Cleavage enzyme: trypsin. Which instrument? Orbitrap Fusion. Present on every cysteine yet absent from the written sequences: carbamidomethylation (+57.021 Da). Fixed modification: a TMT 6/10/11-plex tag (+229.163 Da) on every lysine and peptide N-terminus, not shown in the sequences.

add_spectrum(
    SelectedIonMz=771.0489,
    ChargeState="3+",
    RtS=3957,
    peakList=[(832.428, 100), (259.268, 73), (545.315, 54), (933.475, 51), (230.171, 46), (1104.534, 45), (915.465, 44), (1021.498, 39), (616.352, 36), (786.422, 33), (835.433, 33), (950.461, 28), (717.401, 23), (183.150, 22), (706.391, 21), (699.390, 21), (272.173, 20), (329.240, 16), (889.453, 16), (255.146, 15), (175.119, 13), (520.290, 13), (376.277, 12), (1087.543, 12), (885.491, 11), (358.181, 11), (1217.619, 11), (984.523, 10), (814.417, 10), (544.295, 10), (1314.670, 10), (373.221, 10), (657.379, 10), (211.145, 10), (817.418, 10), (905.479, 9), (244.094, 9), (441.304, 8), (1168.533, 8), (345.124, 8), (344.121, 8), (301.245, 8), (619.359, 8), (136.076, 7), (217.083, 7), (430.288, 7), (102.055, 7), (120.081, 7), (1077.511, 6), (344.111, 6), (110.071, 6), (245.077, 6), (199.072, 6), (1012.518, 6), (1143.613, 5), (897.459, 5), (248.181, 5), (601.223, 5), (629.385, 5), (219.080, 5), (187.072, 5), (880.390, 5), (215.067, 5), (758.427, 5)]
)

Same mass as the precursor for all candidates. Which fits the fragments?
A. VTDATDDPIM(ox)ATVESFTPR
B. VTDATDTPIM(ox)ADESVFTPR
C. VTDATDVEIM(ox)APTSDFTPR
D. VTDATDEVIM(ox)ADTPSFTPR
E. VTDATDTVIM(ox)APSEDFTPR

Best fit: B
b and y ions that find a matching peak: 11 for A, 18 for B, 10 for C, 10 for D and 11 for E.

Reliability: 0.99
Assigned peaks:
ion	m/z
imm. E	102.055
imm. F	120.081
y1	175.119
int. PI-CO	183.150
int. DA	187.072
int. TD-H2O	199.072
int. PI	211.145
int. TD	217.083
int. M(ox)A	219.080
whole tag	230.171
int. DE	245.077
y2-NH3	255.146
y2	272.173
a1	301.245
b1	329.240
int. PIM(ox)	358.181
y3	373.221
b2	430.288
y4	520.290
b3	545.315
b4	616.352
y5	619.359
b5-H2O	699.390
y6	706.391
b5	717.401
b6-H2O	814.417
y7-H2O	817.418
b6	832.428
y7	835.433
a7	905.479
b7-H2O	915.465
b7	933.475
y8	950.461
b8-H2O	1012.518
y9	1021.498
y10-CH4SO	1104.534
b9	1143.613
y10	1168.533
y11-CH4SO	1217.619
y12-CH4SO	1314.670